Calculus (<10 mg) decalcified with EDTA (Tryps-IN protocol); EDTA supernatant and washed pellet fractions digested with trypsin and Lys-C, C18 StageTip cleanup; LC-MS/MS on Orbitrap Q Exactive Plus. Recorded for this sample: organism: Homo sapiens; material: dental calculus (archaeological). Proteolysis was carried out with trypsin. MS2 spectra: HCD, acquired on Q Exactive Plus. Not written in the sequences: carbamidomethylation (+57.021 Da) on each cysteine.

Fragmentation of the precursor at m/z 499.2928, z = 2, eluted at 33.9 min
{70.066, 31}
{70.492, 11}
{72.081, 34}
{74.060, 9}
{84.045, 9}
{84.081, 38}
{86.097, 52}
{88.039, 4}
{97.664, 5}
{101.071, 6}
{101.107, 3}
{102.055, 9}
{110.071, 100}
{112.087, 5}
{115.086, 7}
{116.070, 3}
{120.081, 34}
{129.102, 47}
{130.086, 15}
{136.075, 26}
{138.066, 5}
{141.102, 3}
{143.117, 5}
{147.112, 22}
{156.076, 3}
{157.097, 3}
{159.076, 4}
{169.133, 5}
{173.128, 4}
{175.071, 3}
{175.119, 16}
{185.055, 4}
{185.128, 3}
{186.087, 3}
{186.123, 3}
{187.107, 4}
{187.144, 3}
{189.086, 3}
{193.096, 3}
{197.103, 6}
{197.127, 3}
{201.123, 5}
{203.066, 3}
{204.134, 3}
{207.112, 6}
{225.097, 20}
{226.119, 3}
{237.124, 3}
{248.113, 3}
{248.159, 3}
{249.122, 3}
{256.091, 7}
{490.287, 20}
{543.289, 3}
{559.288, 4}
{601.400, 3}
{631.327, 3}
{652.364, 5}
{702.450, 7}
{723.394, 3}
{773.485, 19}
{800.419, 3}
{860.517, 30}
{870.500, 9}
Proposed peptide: HSATTILVR, probability 99%
Modifications: none; Calculated monoisotopic mass: 996.5716 Da; Mass error: -0.6 ppm; Bond coverage: 5 of 8; Observed mass: 996.571 Da; Stretches of unproven order: T5-V8
Ion assignments: 175.119 = y1+; 601.400 = y5+; 702.450 = y6+; 773.485 = y7+; 860.517 = y8+; 225.097 = b2+; 197.103 = a2+; 490.287 = p-H2O++; 159.076 = internal SA; 72.081 = V immonium; 74.060 = T immonium; 86.097 = L/I immonium; 110.071 = H immonium; 112.087 = R-NH3 immonium